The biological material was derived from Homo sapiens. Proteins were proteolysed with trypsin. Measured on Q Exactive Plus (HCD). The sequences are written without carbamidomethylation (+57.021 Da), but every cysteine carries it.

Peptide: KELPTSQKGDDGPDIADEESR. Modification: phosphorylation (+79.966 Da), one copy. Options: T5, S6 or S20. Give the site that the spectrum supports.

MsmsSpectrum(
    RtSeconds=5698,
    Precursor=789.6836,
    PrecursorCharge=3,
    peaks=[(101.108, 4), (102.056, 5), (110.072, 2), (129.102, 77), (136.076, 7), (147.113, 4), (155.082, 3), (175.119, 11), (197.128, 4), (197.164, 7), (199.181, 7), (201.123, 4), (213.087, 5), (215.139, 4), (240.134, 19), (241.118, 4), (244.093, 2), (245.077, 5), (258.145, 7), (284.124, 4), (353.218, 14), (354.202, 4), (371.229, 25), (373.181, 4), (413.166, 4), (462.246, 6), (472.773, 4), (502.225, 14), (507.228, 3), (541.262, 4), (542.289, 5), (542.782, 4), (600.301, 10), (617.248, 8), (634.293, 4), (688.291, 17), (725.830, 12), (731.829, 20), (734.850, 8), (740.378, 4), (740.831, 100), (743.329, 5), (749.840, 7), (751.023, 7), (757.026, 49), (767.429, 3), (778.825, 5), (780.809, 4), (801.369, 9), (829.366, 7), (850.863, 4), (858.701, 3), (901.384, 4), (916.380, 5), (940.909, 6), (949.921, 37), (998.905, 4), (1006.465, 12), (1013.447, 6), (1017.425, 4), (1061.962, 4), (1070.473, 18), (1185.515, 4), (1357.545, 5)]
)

The location is S20: KELPTSQKGDDGPDIADEES[+79.9663]R. Placement on S20 fits b10 2+ at 542.782, b11 2+ at 600.301 and b14 2+ at 734.850; placement on S6 does not. The ions b10 2+ at 542.782, b11 2+ at 600.301 and b14 2+ at 734.850 fit S20 and not T5.

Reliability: 0.99
Explained peaks:
| m/z | ion |
|---|---|
| 175.119 | y1 |
| 998.905 | y18 2+ |
| 258.145 | b2 |
| 371.229 | b3 |
| 542.782 | b10 2+ |
| 600.301 | b11 2+ |
| 734.850 | b14 2+ |
| 1013.447 | b19 2+ |
| 373.181 | y3-H3PO4 |
| 502.225 | y4-H3PO4 |
| 617.248 | y5-H3PO4 |
| 688.291 | y6-H3PO4 |
| 801.369 | y7-H3PO4 |
| 507.228 | y9-H3PO4 2+ |
| 1070.473 | y10-H3PO4 |
| 1185.515 | y11-H3PO4 |
| 1357.545 | y13-H3PO4 |
| 743.329 | y14-H3PO4 2+ |
| 850.863 | y16-H3PO4 2+ |
| 901.384 | y17-H3PO4 2+ |
| 949.921 | y18-H3PO4 2+ |
| 1006.465 | y19-H3PO4 2+ |
| 240.134 | b2-H2O |
| 241.118 | b2-NH3 |
| 353.218 | b3-H2O |
| 354.202 | b3-NH3 |
| 725.830 | b14-H2O 2+ |
| 101.108 | a1 |
| 757.026 | precursor-H3PO4 3+ |
| 155.082 | int GP |
| 213.087 | int PD |
| 245.077 | int DE |
| 102.056 | immonium E |